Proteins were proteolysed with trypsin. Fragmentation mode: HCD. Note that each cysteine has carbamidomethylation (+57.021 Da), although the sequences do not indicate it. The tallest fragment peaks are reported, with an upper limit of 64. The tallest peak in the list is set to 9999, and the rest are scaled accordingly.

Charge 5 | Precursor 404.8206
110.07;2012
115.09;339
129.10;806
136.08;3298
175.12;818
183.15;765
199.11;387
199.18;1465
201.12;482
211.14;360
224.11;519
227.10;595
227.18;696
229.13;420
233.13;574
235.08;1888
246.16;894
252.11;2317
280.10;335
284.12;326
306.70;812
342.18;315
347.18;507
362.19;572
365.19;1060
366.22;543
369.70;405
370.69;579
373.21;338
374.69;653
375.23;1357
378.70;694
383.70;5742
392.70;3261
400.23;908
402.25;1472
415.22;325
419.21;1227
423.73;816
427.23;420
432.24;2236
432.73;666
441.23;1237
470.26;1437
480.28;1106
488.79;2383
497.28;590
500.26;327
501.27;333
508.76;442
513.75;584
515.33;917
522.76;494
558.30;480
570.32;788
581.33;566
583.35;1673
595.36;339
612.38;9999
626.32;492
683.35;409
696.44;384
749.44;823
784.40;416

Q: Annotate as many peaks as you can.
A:
y1 175.12
y2 246.16
y4 402.25
y5 515.33
y6 612.38
y6++ 306.70
y7 749.44
y7++ 375.23
y9++ 488.79
y10++ 570.32
b3 400.23
b4 497.28
b5 626.32
b6 683.35
b6++ 342.18
b7 784.40
b7++ 392.70
b8++ 441.23
b9++ 522.76
y2-NH3 229.13
y6-NH3 595.36
y8-NH3++ 423.73
y9-NH3++ 480.28
b7-H2O++ 383.70
b9-H2O++ 513.75
int. PI-CO 183.15
int. TP 199.11
int. PI 211.14
int. NH-CO 224.11
int. PE 227.10
int. NH 252.11
int. PEG 284.12
int. INH 365.19
imm. H 110.07
imm. Y 136.08

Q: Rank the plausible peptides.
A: RKDPEGTPYINHPIGVAR (very high, 99%)

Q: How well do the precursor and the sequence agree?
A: Computed m/z 404.8203, giving +0.8 ppm error.

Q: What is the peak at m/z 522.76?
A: m/z 522.76 is assigned as b9++, that is, the first 9 residues (RKDPEGTPY), charge 2+.

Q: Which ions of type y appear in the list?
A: y1, y2, y4, y5, y6, y7, y9 and y10.